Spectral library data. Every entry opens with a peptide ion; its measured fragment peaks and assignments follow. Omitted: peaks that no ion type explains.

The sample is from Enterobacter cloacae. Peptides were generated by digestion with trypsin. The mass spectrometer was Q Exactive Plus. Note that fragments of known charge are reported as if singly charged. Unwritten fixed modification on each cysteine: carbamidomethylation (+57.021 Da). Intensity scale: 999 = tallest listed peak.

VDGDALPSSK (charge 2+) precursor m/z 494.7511
70.066 ... 154 Imm-P
72.082 ... 999 Imm-V
84.082 ... 173 Imm-K-NH3
86.097 ... 327 Imm-L/I
88.040 ... 26 Imm-D
129.103 ... 174 y1-H2O+
130.087 ... 94 y1-NH3+
147.113 ... 118 y1+
187.108 ... 208 a2+
215.103 ... 205 b2+
234.146 ... 44 y2+
244.094 ... 40 internal GDA
288.084 ... 31 internal DGD
359.120 ... 65 internal DGDA
400.221 ... 73 y4-H2O+
418.231 ... 654 y4+
531.316 ... 55 y5+
602.354 ... 130 y6+
717.379 ... 25 y7+
774.403 ... 259 y8+
871.413 ... 34 y9-H2O+
889.429 ... 263 y9+
ID confidence: 0.99

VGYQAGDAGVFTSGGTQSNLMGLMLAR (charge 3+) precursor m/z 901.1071
246.157 ... 175 y2+
292.129 ... 100 internal YQ
349.150 ... 96 internal GYQ
359.240 ... 166 y3+
420.186 ... 92 internal GYQA
448.220 ... 118 b4+
490.281 ... 369 y4+
519.256 ... 174 b5+
660.387 ... 812 y6+
691.307 ... 102 b7+
762.344 ... 164 b8+
791.428 ... 999 y7+
801.352 ... 106 b9-H2O+
819.362 ... 187 b9+
904.516 ... 356 y8+
918.433 ... 368 b10+
1018.555 ... 431 y9+
1088.557 ... 126 y10-NH3+
1105.583 ... 935 y10+
1216.617 ... 118 y11-NH3+
1233.646 ... 286 y11+
1334.688 ... 134 y12+
1374.684 ... 103 y13-NH3+
1431.711 ... 124 y14-NH3+
1448.729 ... 193 y14+
1517.762 ... 100 y15-H2O+
1535.769 ... 167 y15+
1783.891 ... 94 y17+
ID confidence: 0.99

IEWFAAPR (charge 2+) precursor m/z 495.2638
70.066 ... 88 Imm-P
84.045 ... 49 Imm-E-H2O
86.097 ... 999 Imm-L/I
102.056 ... 62 Imm-E
112.088 ... 14 Imm-R-NH3
120.081 ... 131 Imm-F
159.092 ... 297 Imm-W
175.119 ... 88 y1+
215.139 ... 256 a2+
243.134 ... 130 b2+
255.146 ... 63 y2-NH3+
272.173 ... 41 y2+
343.210 ... 60 y3+
405.191 ... 15 internal WFA
414.247 ... 233 y4+
561.315 ... 303 y5+
730.366 ... 91 y6-NH3+
747.395 ... 567 y6+
876.437 ... 105 y7+
ID confidence: 0.99

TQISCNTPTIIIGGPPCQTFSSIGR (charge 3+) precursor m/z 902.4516
199.108 ... 11 internal TP
199.181 ... 15 internal II-CO
212.104 ... 18 b2-H2O+
227.175 ... 15 internal II
228.134 ... 11 internal IGG
230.114 ... 70 b2+
232.141 ... 50 y2+
343.199 ... 23 b3+
345.226 ... 11 y3+
425.276 ... 15 internal PTII
432.260 ... 23 y4+
463.164 ... 16 internal SCNT
519.291 ... 32 y5+
666.363 ... 40 y6+
704.313 ... 12 b6+
767.405 ... 55 y7+
787.336 ... 18 b7-H2O+
788.332 ... 31 b7-NH3+
805.352 ... 82 b7+
895.463 ... 29 y8+
985.443 ... 119 b9-H2O+
1003.451 ... 26 b9+
1055.496 ... 30 y9+
1098.528 ... 143 b10-H2O+
1116.539 ... 76 b10+
1152.550 ... 303 y10+
1211.607 ... 45 b11-H2O+
1229.625 ... 20 b11+
1231.598 ... 41 y11-H2O+
1249.604 ... 999 y11+
1306.625 ... 214 y12+
1363.649 ... 429 y13+
1476.728 ... 132 y14+
1589.812 ... 45 y15+
ID confidence: 0.99